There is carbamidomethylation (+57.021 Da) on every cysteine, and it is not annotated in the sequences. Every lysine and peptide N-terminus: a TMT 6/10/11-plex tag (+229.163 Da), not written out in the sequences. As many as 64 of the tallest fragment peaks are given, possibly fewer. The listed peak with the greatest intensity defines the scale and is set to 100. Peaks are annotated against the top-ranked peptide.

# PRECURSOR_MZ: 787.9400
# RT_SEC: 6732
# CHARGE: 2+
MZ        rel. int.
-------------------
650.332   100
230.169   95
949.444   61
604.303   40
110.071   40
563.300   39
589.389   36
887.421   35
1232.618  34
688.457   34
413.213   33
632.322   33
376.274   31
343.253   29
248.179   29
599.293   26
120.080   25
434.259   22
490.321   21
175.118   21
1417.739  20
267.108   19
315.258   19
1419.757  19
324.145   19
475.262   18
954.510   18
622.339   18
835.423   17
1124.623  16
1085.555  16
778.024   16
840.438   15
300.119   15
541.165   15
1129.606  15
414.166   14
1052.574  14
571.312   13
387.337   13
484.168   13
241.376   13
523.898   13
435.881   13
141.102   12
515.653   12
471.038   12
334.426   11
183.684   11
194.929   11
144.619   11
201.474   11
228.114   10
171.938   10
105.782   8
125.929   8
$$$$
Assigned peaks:
| m/z | ion |
|---|---|
| 175.118 | y1 |
| 475.262 | y4 |
| 604.303 | y5 |
| 887.421 | y8 |
| 1085.555 | y10 |
| 1232.618 | y11 |
| 343.253 | b1 |
| 490.321 | b2 |
| 589.389 | b3 |
| 688.457 | b4 |
| 315.258 | a1 |
| 120.080 | imm F |
| 230.169 | whole tag |
Match: LFVVPADEAQTR (confidence 99%)
Mods: only the fixed ones
Formula: C68[13C]4H116N17[15N]O21
Calculated mass: 1573.8667 Da
Mass error: -0.8 ppm
Matched intensity: 33%
Bond coverage: 7 of 11
Protein's organism: Felis catus
Residues whose order the peaks leave open: P5-D7, A9-T11

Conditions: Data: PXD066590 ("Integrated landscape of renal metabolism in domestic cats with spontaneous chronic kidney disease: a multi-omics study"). Sampled organism(s): Felis catus. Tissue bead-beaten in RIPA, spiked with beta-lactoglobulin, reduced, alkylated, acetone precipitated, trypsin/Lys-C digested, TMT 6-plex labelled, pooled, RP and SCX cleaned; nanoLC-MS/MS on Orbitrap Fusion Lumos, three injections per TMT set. Conditions of this sample: material: kidney cortex. The protease used was trypsin. The instrument in this experiment was Orbitrap Fusion Lumos.